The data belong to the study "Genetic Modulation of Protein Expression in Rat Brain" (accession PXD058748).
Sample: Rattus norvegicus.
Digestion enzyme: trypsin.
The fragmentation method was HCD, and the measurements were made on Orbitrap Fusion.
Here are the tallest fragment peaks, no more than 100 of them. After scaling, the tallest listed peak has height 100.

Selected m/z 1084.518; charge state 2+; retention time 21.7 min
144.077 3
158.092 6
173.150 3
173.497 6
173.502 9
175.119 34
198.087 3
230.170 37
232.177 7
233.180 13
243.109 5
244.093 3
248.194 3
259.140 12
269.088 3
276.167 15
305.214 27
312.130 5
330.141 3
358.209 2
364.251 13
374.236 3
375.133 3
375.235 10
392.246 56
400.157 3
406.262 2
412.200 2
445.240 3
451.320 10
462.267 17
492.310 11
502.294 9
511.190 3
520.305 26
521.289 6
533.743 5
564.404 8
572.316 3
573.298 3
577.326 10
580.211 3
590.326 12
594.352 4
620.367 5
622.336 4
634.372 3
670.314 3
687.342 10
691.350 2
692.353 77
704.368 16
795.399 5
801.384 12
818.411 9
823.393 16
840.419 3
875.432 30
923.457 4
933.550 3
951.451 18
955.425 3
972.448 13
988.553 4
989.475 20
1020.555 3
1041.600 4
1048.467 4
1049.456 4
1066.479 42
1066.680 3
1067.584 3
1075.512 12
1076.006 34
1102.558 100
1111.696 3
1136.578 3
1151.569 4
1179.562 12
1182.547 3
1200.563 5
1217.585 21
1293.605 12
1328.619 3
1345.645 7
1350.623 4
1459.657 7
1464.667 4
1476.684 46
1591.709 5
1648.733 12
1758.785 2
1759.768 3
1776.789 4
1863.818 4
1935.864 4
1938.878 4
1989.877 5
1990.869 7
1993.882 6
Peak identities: {"y1": 175.119, "y2": 276.167, "y3": 375.235, "y4": 462.267, "y5": 590.326, "y6": 704.368, "y7": 818.411, "y8": 875.432, "y9": 989.475, "y10": 1102.558, "y11": 1217.585, "y12": 1345.645, "y13": 1476.684, "y14": 1591.709, "y15": 1648.733, "y16": 1776.789, "b1": 392.246, "b2": 520.305, "b3": 577.326, "b4": 692.353, "b5": 823.393, "b6": 951.451, "b7": 1066.479, "b8": 1179.562, "b9": 1293.605, "b10": 1350.623, "b11": 1464.667, "y1-NH3": 158.092, "y2-NH3": 259.140, "y3-NH3": 358.209, "y4-NH3": 445.240, "y5-H2O": 572.316, "y5-NH3": 573.298, "y6-NH3": 687.342, "y7-NH3": 801.384, "y9-NH3": 972.448, "y11-NH3": 1200.563, "y12-NH3": 1328.619, "y13-NH3": 1459.657, "y16-H2O": 1758.785, "y16-NH3": 1759.768, "b2-H2O": 502.294, "b7-H2O": 1048.467, "b7-NH3": 1049.456, "a1": 364.251, "a2": 492.310, "a5": 795.399, "a6": 923.457, "a8": 1151.569, "parent-H2O 2+": 1075.512, "parent-NH3 2+": 1076.006, "int(NQ)": 243.109, "int(QD)": 244.093, "int(NQS-H2O)": 312.130, "int(NQS)": 330.141, "int(DMQ)": 375.133, "int(NGNN)": 400.157, "tag ion": 305.214}
Likeliest peptide: [TMTpro]-SQGDMQDLNGNNQSVTR (secure)
Mods: a TMTpro tag on the N-terminus
Molecular formula: C79[13C]7H143N27[15N]2O34S
Taxon: Rattus norvegicus
Neutral mass: 2167.021 Da
Order not fixed by the main ion series: none